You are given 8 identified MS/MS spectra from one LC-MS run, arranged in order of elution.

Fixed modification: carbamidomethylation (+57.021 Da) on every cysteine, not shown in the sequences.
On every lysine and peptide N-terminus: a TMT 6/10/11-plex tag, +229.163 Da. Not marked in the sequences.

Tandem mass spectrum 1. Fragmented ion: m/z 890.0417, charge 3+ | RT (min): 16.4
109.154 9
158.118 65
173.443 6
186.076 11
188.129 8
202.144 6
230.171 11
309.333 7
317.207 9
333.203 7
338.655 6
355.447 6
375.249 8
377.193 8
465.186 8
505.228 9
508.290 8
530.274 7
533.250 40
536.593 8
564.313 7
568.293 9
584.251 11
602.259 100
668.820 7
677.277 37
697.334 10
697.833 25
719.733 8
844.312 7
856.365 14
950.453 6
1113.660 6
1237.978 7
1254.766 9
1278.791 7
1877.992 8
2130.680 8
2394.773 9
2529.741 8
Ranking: {"CDGDHDCADGSDEKDCTPR": "90%"}
Fragment assignments:
109.154 9 unknown
158.118 65 unknown
173.443 6 unknown
186.076 11 unknown
188.129 8 unknown
202.144 6 unknown
230.171 11 cleaved tag
309.333 7 unknown
317.207 9 unknown
333.203 7 unknown
338.655 6 unknown
355.447 6 unknown
375.249 8 unknown
377.193 8 unknown
465.186 8 b6^2+
505.228 9 b2
508.290 8 unknown
530.274 7 unknown
533.250 40 y4
536.593 8 unknown
564.313 7 unknown
568.293 9 unknown
584.251 11 unknown
602.259 100 unknown
668.820 7 y9^2+
677.277 37 b4
697.334 10 y10^2+
697.833 25 unknown
719.733 8 unknown
844.312 7 unknown
856.365 14 unknown
950.453 6 unknown
1113.660 6 unknown
1237.978 7 unknown
1254.766 9 unknown
1278.791 7 unknown
1877.992 8 unknown
2130.680 8 unknown
2394.773 9 unknown
2529.741 8 unknown

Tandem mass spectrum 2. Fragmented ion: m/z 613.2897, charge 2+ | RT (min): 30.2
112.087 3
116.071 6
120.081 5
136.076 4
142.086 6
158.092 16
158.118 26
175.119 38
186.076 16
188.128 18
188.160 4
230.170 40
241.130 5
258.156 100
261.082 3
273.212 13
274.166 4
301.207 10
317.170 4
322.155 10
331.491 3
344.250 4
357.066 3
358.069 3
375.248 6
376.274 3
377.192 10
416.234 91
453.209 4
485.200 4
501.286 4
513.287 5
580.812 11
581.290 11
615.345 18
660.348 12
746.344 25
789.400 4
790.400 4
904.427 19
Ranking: {"ADPFEDM(ox)R": "99%"}
Fragment assignments:
112.087 3 imm. R-NH3
116.071 6 unknown
120.081 5 imm. F
136.076 4 unknown
142.086 6 unknown
158.092 16 y1-NH3
158.118 26 unknown
175.119 38 y1
186.076 16 unknown
188.128 18 unknown
188.160 4 unknown
230.170 40 cleaved tag
241.130 5 unknown
258.156 100 y2-CH4SO
261.082 3 unknown
273.212 13 a1
274.166 4 unknown
301.207 10 b1
317.170 4 unknown
322.155 10 y2
331.491 3 unknown
344.250 4 unknown
357.066 3 unknown
358.069 3 unknown
375.248 6 unknown
376.274 3 unknown
377.192 10 unknown
416.234 91 b2
453.209 4 unknown
485.200 4 unknown
501.286 4 unknown
513.287 5 b3
580.812 11 unknown
581.290 11 parent-CH4SO^2+
615.345 18 unknown
660.348 12 unknown
746.344 25 y6-CH4SO
789.400 4 b5
790.400 4 unknown
904.427 19 b6

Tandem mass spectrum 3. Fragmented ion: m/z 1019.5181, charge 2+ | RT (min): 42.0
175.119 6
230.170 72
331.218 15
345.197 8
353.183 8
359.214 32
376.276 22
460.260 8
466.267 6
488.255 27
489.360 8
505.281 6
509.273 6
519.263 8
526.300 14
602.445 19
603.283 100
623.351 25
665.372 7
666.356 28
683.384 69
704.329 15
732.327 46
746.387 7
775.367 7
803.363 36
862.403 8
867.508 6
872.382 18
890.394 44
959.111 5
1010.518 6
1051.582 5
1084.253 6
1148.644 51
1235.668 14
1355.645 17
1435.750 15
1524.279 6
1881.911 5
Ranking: {"EEDEASPPSALPPGLGSR": "99%"}
Fragment assignments:
175.119 6 y1
230.170 72 cleaved tag
331.218 15 a1
345.197 8 unknown
353.183 8 int ASPP
359.214 32 b1
376.276 22 unknown
460.260 8 a2
466.267 6 int PPSAL
488.255 27 b2
489.360 8 unknown
505.281 6 unknown
509.273 6 int PPGLGS
519.263 8 unknown
526.300 14 y11^2+
602.445 19 unknown
603.283 100 b3
623.351 25 unknown
665.372 7 y7-H2O
666.356 28 y7-NH3
683.384 69 y7
704.329 15 a4
732.327 46 b4
746.387 7 unknown
775.367 7 a5
803.363 36 b5
862.403 8 a6
867.508 6 y9
872.382 18 b6-H2O
890.394 44 b6
959.111 5 unknown
1010.518 6 parent-H2O^2+
1051.582 5 y11
1084.253 6 unknown
1148.644 51 y12
1235.668 14 y13
1355.645 17 b11
1435.750 15 y15
1524.279 6 unknown
1881.911 5 unknown

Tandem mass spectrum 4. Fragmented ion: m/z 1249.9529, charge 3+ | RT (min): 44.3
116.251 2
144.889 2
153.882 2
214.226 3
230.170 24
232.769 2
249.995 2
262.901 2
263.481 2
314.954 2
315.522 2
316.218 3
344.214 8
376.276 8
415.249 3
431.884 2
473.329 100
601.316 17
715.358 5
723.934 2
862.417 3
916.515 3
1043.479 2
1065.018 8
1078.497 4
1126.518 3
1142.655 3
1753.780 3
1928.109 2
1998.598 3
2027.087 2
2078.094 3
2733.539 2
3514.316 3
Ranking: {"NAADNFSEPSESSGAITARDEIDAPNASLDPK": "90%"}
Fragment assignments:
116.251 2 unknown
144.889 2 unknown
153.882 2 unknown
214.226 3 unknown
230.170 24 cleaved tag
232.769 2 unknown
249.995 2 unknown
262.901 2 unknown
263.481 2 unknown
314.954 2 unknown
315.522 2 unknown
316.218 3 a1
344.214 8 b1
376.276 8 y1
415.249 3 b2
431.884 2 unknown
473.329 100 y2
601.316 17 b4
715.358 5 b5
723.934 2 unknown
862.417 3 unknown
916.515 3 unknown
1043.479 2 unknown
1065.018 8 unknown
1078.497 4 b8
1126.518 3 unknown
1142.655 3 unknown
1753.780 3 unknown
1928.109 2 unknown
1998.598 3 unknown
2027.087 2 unknown
2078.094 3 unknown
2733.539 2 unknown
3514.316 3 unknown

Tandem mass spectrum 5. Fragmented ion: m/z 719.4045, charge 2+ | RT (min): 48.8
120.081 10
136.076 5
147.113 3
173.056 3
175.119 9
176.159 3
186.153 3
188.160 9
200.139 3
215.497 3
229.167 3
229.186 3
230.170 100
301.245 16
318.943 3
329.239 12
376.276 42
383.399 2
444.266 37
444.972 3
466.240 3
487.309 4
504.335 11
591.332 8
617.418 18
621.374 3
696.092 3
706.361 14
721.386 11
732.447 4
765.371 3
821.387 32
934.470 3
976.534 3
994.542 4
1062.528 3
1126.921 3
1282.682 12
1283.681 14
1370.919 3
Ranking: {"VDFDDIQK": "99%"}
Fragment assignments:
120.081 10 imm. F
136.076 5 unknown
147.113 3 unknown
173.056 3 unknown
175.119 9 unknown
176.159 3 unknown
186.153 3 unknown
188.160 9 unknown
200.139 3 unknown
215.497 3 unknown
229.167 3 unknown
229.186 3 unknown
230.170 100 cleaved tag
301.245 16 a1
318.943 3 unknown
329.239 12 b1
376.276 42 y1
383.399 2 unknown
444.266 37 b2
444.972 3 unknown
466.240 3 unknown
487.309 4 y2-NH3
504.335 11 y2
591.332 8 b3
617.418 18 y3
621.374 3 unknown
696.092 3 unknown
706.361 14 b4
721.386 11 unknown
732.447 4 y4
765.371 3 unknown
821.387 32 b5
934.470 3 b6
976.534 3 y6-H2O
994.542 4 y6
1062.528 3 b7
1126.921 3 unknown
1282.682 12 unknown
1283.681 14 unknown
1370.919 3 unknown

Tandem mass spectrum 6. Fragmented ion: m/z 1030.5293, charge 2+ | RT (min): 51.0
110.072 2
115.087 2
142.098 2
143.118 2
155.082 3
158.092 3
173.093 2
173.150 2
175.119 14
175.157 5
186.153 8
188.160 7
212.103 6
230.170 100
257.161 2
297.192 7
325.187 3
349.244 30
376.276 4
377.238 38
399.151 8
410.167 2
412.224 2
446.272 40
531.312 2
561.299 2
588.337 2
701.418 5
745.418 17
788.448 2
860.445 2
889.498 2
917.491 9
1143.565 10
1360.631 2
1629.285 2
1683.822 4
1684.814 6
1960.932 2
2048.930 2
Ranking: {"FPGGLSEPGEDIADTAVR": "99%"}
Fragment assignments:
110.072 2 unknown
115.087 2 unknown
142.098 2 unknown
143.118 2 unknown
155.082 3 int PG
158.092 3 y1-NH3
173.093 2 int TA
173.150 2 unknown
175.119 14 y1
175.157 5 unknown
186.153 8 unknown
188.160 7 unknown
212.103 6 int PGG
230.170 100 cleaved tag
257.161 2 y2-NH3
297.192 7 unknown
325.187 3 int PGGL
349.244 30 a1
376.276 4 unknown
377.238 38 b1
399.151 8 int PGED
410.167 2 unknown
412.224 2 unknown
446.272 40 y4
531.312 2 b3
561.299 2 y5
588.337 2 b4
701.418 5 b5
745.418 17 y7
788.448 2 b6
860.445 2 y8
889.498 2 a7
917.491 9 b7
1143.565 10 y11
1360.631 2 unknown
1629.285 2 unknown
1683.822 4 y17
1684.814 6 y17 iso1
1960.932 2 unknown
2048.930 2 unknown

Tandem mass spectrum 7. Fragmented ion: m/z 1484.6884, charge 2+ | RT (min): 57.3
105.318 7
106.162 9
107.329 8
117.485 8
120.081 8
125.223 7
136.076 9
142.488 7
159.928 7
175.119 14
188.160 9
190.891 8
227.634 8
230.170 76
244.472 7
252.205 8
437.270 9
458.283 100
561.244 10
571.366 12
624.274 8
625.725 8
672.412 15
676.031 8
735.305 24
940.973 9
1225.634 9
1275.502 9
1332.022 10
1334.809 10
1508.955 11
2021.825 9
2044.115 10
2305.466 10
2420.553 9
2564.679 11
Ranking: {"LDLTYSFLGSQGVGQCYDSSPCER": "90%"}
Fragment assignments:
105.318 7 unknown
106.162 9 unknown
107.329 8 unknown
117.485 8 unknown
120.081 8 imm. F
125.223 7 unknown
136.076 9 imm. Y
142.488 7 unknown
159.928 7 unknown
175.119 14 y1
188.160 9 unknown
190.891 8 unknown
227.634 8 unknown
230.170 76 cleaved tag
244.472 7 unknown
252.205 8 unknown
437.270 9 unknown
458.283 100 b2
561.244 10 y4
571.366 12 b3
624.274 8 unknown
625.725 8 unknown
672.412 15 b4
676.031 8 unknown
735.305 24 y6
940.973 9 unknown
1225.634 9 unknown
1275.502 9 unknown
1332.022 10 unknown
1334.809 10 unknown
1508.955 11 unknown
2021.825 9 unknown
2044.115 10 unknown
2305.466 10 unknown
2420.553 9 unknown
2564.679 11 unknown

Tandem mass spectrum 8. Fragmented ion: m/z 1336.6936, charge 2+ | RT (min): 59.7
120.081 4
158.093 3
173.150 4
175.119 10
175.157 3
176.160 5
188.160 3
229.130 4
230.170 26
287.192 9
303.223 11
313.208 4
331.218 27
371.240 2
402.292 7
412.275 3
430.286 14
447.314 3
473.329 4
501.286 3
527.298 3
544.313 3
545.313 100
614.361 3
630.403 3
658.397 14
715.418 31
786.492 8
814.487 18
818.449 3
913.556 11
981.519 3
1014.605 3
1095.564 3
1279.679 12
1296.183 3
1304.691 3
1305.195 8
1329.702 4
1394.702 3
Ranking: {"TVDIGVVTAEDALNYGFSGVM(ox)LR": "90%"}
Fragment assignments:
120.081 4 imm. F
158.093 3 y1-NH3
173.150 4 unknown
175.119 10 y1
175.157 3 unknown
176.160 5 unknown
188.160 3 unknown
229.130 4 unknown
230.170 26 cleaved tag
287.192 9 unknown
303.223 11 a1
313.208 4 unknown
331.218 27 b1
371.240 2 y3-CH4SO
402.292 7 a2
412.275 3 b2-H2O
430.286 14 b2
447.314 3 unknown
473.329 4 unknown
501.286 3 unknown
527.298 3 b3-H2O
544.313 3 unknown
545.313 100 b3
614.361 3 y6-CH4SO
630.403 3 a4
658.397 14 b4
715.418 31 b5
786.492 8 a6
814.487 18 b6
818.449 3 y8-CH4SO
913.556 11 b7
981.519 3 y9-CH4SO
1014.605 3 b8
1095.564 3 y10-CH4SO
1279.679 12 y12-CH4SO
1296.183 3 unknown
1304.691 3 parent-CH4SO^2+
1305.195 8 parent-CH4SO^2+ iso1
1329.702 4 b11
1394.702 3 y13-CH4SO

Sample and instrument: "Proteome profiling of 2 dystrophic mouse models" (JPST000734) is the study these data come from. Sampled organism(s): Mus musculus. Recorded for this sample: strain: C57BL/6 background; material: tibialis anterior muscle; health: mixed: healthy and Duchenne muscular dystrophy models; time: 80 weeks of age; multiplexed genotypes: wild type, mdx, mdx52 (3 mice each); fraction: IEF fraction 13. Digestion of the proteins employed trypsin. Spectra from Q Exactive, fragmentation method HCD.